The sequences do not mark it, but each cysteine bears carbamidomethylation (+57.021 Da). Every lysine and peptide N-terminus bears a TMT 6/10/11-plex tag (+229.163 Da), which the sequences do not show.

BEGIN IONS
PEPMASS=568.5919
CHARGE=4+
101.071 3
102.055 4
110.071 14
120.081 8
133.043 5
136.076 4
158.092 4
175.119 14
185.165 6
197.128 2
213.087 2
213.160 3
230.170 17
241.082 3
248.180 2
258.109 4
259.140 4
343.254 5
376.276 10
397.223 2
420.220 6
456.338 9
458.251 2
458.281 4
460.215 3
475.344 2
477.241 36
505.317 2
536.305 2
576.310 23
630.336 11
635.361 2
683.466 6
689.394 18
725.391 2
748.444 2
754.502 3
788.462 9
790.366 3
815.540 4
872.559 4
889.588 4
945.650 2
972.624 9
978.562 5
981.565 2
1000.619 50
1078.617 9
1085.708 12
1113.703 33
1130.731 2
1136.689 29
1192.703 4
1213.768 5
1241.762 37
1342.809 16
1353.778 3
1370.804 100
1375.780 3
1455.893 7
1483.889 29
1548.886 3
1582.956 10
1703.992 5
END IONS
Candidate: LDKGQIQEIVLVGGSTR
Conf.: near certain, 99%
Alternatives: none in contention
Mods: only the fixed ones; Calculated mass: 2270.3364 Da; Error: +0.9 ppm; Cleavages seen: 14 of 16; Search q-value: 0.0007; Protein's organism: Homo sapiens; Stretches of unproven order: G14-T16
Marked peaks: y1 175.119; y4 420.220; y5 477.241; y6 576.310; y7 689.394; y8 788.462; b1 343.254; b2 458.281; b3 815.540; b4 872.559; b5 1000.619; b6 1113.703; b7 1241.762; b8 1370.804; b9 1483.889; b10 1582.956; y1-NH3 158.092; y2-NH3 259.140; y5-NH3 460.215; b8-NH3 1353.778; a5 972.624; a6 1085.708; a7 1213.768; a8 1342.809; a9 1455.893; int. IV-CO 185.165; int. IV 213.160; int. QE 258.109; immonium Q 101.071; immonium E 102.055; whole tag 230.170

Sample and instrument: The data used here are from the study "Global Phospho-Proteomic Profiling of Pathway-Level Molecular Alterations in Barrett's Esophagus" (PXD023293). Species: Homo sapiens. Recorded for this sample: material: esophageal biopsy; multiplexed: Barrett's esophagus, paired adjacent normal and non-Barrett's control biopsies. enzyme=trypsin. The spectra were recorded on Q Exactive HF-X. Where isotope peaks gave a fragment's charge, it was converted to its singly charged m/z.